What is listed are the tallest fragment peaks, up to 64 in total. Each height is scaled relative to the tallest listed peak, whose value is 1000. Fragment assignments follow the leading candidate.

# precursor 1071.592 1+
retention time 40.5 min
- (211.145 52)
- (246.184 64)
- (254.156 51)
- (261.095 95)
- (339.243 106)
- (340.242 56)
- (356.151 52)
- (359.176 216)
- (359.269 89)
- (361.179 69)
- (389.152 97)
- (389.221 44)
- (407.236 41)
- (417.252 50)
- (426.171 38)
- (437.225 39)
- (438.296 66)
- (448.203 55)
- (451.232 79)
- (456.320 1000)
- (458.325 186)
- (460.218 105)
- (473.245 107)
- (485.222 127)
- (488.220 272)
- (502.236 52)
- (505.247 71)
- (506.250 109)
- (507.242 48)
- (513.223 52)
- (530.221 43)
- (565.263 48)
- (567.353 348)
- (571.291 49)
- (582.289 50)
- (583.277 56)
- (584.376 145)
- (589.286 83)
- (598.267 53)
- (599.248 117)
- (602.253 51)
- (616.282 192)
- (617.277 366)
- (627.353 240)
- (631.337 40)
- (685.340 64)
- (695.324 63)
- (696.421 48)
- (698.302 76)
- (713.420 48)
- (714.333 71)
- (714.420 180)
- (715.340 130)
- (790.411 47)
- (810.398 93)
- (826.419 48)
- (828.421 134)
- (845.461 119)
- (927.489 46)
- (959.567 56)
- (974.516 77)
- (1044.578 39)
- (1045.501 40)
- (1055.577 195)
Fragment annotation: 246.184 y2 +KV | 359.269 y3 +I | 456.320 y4 +P | 584.376 y5 +Q | 713.420 y6 +E | 359.176 b3 +NLM | 488.220 b4 +E | 616.282 b5 +Q | 826.419 b7 +PI | 567.353 y5-NH3 | 598.267 b5-H2O | 599.248 b5-NH3 | 695.324 b6-H2O | 460.218 a4 | 339.243 int(PIK) | 389.152 int(MEQ) | 502.236 int(LMEQ) | 340.242 int(PIK) iso1
Candidate: NLMEQPIKV
Assignment confidence: very high
PTMs: none | Cleavages seen: 5 of 8 | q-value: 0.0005 | Protein's organism: Homo sapiens

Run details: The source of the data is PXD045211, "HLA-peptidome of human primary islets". The sample originates from Homo sapiens. Conditions of this sample: material: pancreatic islets; clinical group: non-diabetic donor; treatment: none (untreated); extract: HLA class I-bound peptides (W6/32 immunoprecipitation). The peptides under study were measured in the absence of a protease digestion step. Acquisition instrument: timsTOF SCP.